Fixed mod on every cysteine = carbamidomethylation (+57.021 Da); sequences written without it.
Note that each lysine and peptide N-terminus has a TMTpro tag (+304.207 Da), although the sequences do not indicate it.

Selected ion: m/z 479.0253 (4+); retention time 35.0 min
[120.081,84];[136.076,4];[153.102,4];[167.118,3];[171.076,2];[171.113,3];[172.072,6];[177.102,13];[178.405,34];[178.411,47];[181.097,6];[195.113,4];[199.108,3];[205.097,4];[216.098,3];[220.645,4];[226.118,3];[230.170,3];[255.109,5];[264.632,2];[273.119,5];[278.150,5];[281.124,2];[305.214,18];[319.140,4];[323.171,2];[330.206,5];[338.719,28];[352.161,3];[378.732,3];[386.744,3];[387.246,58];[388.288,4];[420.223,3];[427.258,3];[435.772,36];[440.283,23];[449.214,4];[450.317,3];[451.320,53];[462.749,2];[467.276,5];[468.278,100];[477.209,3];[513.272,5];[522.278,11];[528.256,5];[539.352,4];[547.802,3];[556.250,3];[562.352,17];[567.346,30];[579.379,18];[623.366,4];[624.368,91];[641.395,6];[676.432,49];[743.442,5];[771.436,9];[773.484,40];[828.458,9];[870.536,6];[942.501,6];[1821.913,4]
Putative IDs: {"YVGFGNTPPPQK": 0.99}
Mods: only the fixed ones
Elemental formula: C77[13C]14H139N17[15N]4O23
Error: +0.9 ppm
Matched intensity: 82%
Bonds covered: 11 of 11
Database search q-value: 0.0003
Protein match: ADP-ribosylation factor GTPase-activating protein 1 (ARFGAP1, Q8N6T3)
Marked peaks:
[120.081,84] (Imm-F);[136.076,4] (Imm-Y);[153.102,4] (unassigned);[167.118,3] (internal-PP-CO);[171.076,2] (unassigned);[171.113,3] (internal-TP-CO);[172.072,6] (internal-GN);[177.102,13] (internal-GF-CO);[178.405,34] (unassigned);[178.411,47] (unassigned);[181.097,6] (internal-TP-H2O);[195.113,4] (internal-PP);[199.108,3] (internal-TP);[205.097,4] (internal-GF);[216.098,3] (internal-NT);[220.645,4] (unassigned);[226.118,3] (internal-PQ);[230.170,3] (unassigned);[255.109,5] (internal-GNT-H2O);[264.632,2] (unassigned);[273.119,5] (internal-GNT);[278.150,5] (unassigned);[281.124,2] (unassigned);[305.214,18] (whole tag);[319.140,4] (internal-FGN);[323.171,2] (internal-PPQ);[330.206,5] (y3-NH3++);[338.719,28] (y3++);[352.161,3] (unassigned);[378.732,3] (y4-NH3++);[386.744,3] (unassigned);[387.246,58] (y4++);[388.288,4] (unassigned);[420.223,3] (internal-PPPQ);[427.258,3] (y5-NH3++);[435.772,36] (y5++);[440.283,23] (a1);[449.214,4] (unassigned);[450.317,3] (unassigned);[451.320,53] (y1);[462.749,2] (unassigned);[467.276,5] (unassigned);[468.278,100] (b1);[477.209,3] (unassigned);[513.272,5] (unassigned);[522.278,11] (unassigned);[528.256,5] (unassigned);[539.352,4] (a2);[547.802,3] (unassigned);[556.250,3] (unassigned);[562.352,17] (y2-NH3);[567.346,30] (b2);[579.379,18] (y2);[623.366,4] (unassigned);[624.368,91] (b3);[641.395,6] (unassigned);[676.432,49] (y3);[743.442,5] (a4);[771.436,9] (b4);[773.484,40] (y4);[828.458,9] (b5);[870.536,6] (y5);[942.501,6] (b6);[1821.913,4] (unassigned)

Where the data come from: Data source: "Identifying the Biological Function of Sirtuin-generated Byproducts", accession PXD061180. This sample is of Homo sapiens origin. Protease used: trypsin. Precursors were fragmented using HCD; instrument: Orbitrap Fusion Lumos.